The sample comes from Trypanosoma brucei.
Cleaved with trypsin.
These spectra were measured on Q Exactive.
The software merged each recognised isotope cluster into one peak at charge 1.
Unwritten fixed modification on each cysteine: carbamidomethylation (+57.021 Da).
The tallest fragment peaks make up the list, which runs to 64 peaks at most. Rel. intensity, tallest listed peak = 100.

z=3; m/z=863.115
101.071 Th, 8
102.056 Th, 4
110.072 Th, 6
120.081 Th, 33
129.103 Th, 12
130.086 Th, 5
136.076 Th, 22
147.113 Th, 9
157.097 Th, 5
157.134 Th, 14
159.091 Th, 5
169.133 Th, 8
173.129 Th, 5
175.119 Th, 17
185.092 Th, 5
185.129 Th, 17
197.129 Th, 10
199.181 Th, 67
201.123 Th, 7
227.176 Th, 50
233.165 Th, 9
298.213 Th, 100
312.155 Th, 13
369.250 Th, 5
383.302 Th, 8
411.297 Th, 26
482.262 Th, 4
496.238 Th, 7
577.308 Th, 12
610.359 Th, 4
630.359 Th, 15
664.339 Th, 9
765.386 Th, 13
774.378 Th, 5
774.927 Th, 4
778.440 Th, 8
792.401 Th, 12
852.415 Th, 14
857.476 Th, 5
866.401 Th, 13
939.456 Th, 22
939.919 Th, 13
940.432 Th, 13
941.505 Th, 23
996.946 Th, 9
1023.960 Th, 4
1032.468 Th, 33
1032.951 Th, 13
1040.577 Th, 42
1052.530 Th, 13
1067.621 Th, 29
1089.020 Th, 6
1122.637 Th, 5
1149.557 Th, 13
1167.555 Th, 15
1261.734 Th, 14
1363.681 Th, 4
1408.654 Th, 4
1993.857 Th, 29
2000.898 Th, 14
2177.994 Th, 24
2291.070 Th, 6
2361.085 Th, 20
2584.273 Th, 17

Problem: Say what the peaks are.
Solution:
m/z 120.081: imm. F
m/z 136.076: imm. Y
m/z 175.119: y(1)
m/z 312.155: internal VPD
m/z 496.238: internal PSPVD
m/z 577.308: y(5)
m/z 610.359: b(6)
m/z 664.339: y(6)
m/z 765.386: y(7)
m/z 774.378: y(15)²⁺
m/z 778.440: b(8)
m/z 852.415: y(8)
m/z 939.456: y(9)
m/z 941.505: b(9)
m/z 1040.577: b(10)
m/z 1052.530: y(10)
m/z 1149.557: y(11)-H2O
m/z 1167.555: y(11)
m/z 1363.681: y(13)

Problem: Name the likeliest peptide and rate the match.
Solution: {"KGVPDLPAYVPSPVDLSSTSPFGTR": 0.99}

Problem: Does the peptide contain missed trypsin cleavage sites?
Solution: Yes, 1; the enzyme did not cut after K1.

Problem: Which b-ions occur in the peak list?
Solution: b6, b8, b9 and b10.

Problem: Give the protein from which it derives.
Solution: RNA editing complex protein MP63 (Tb10.6k15.2310, Q38AE3), residues 447 to 471.

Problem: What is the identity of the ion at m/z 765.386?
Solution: The ion y(7) accounts for m/z 765.386: the last 7 residues (TSPFGTR), charge 1+.